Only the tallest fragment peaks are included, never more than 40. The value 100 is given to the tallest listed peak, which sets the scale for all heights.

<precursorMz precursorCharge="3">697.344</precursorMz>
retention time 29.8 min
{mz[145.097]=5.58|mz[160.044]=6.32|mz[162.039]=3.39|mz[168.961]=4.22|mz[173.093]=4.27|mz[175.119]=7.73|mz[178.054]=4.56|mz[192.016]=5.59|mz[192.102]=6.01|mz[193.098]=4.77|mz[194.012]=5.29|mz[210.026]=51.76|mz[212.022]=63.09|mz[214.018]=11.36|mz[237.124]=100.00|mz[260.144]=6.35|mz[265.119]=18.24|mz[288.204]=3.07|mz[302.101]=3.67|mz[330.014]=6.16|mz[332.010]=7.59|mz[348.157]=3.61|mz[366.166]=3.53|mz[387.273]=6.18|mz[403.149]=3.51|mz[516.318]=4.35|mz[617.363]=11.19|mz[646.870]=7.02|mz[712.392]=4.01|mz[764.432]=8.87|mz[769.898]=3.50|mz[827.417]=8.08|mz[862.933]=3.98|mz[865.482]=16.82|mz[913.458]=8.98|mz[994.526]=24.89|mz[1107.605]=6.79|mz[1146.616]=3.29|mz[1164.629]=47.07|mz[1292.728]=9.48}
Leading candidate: TYTAN(+0.98)DMKGIETFTEVLR (99%)
Elemental formula: C91H144N22O32S; Monoisotopic mass: 2089.0038 Da; Matched intensity: 65%; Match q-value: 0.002
Matched peaks:
* 175.119 = y1
* 288.204 = y2
* 387.273 = y3
* 516.318 = y4
* 617.363 = y5
* 764.432 = y6
* 865.482 = y7
* 994.526 = y8
* 1107.605 = y9
* 1164.629 = y10
* 1292.728 = y11
* 646.870 = y11++
* 712.392 = y12++
* 769.898 = y13++
* 827.417 = y14++
* 862.933 = y15++
* 913.458 = y16++
* 265.119 = b2
* 366.166 = b3
* 1146.616 = y10-H2O
* 348.157 = b3-H2O
* 237.124 = a2
* 145.097 = int(TA-CO)
* 173.093 = int(TA)
* 260.144 = int(MK)
* 302.101 = int(AN(+0.98)D)
* 403.149 = int(TAN(+0.98)D)

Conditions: Digestion of the proteins employed trypsin. These are HCD spectra acquired on Q Exactive HF.